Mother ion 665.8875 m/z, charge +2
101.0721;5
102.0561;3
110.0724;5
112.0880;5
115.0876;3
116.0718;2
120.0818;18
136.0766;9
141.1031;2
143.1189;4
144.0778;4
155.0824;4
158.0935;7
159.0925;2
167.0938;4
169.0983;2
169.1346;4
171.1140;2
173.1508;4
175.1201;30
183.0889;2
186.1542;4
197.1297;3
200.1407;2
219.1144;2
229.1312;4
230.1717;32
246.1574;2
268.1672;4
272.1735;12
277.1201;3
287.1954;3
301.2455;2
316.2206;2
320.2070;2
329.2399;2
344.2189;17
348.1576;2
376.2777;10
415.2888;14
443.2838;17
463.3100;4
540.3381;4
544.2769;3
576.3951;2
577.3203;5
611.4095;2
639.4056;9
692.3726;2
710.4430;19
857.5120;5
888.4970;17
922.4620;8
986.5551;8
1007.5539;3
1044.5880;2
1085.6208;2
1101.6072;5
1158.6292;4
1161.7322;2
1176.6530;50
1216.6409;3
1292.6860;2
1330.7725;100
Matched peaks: 175.1201 (y1 +R); 246.1574 (y2 +A); 692.3726 (y6); 888.4970 (y8 +PV); 1044.5880 (y10 +GV); 287.1954 (b1 +[+229.1629]-G); 344.2189 (b2 +G); 443.2838 (b3 +V); 540.3381 (b4 +P); 639.4056 (b5 +V); 710.4430 (b6 +A); 857.5120 (b7 +F); 986.5551 (b8 +E); 1085.6208 (b9 +V); 158.0935 (y1-17); 229.1312 (y2-17); 316.2206 (a2); 415.2888 (a3); 611.4095 (a5); 1330.7725 (precursor); 268.1672 (internal PVA); 348.1576 (internal AFE); 544.2769 (internal PVAFE); 102.0561 (imm(E)); 112.0880 (imm(R-17)); 120.0818 (imm(F)); 230.1717 (tag ion)
Putative IDs:
  [+229.1629]-GGVPVAFEVAR 0.99
Precursor error: -0.2 ppm
Backbone bonds with an ion: 10 of 10
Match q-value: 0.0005
Source protein: Phosphoribosyltransferase (H16_B0050, Q0K568)
Measured neutral mass: 1329.760 Da
Order not fixed by the main ion series: none

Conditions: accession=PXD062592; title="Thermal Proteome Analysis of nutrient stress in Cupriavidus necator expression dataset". The sample was obtained from Cupriavidus necator H16. Sample conditions: strain: H16; material: cells. The peptides result from digestion with trypsin. Mass spectrometer used: Q Exactive. Fragment peaks have been charge-reduced to 1+ wherever their charge could be determined.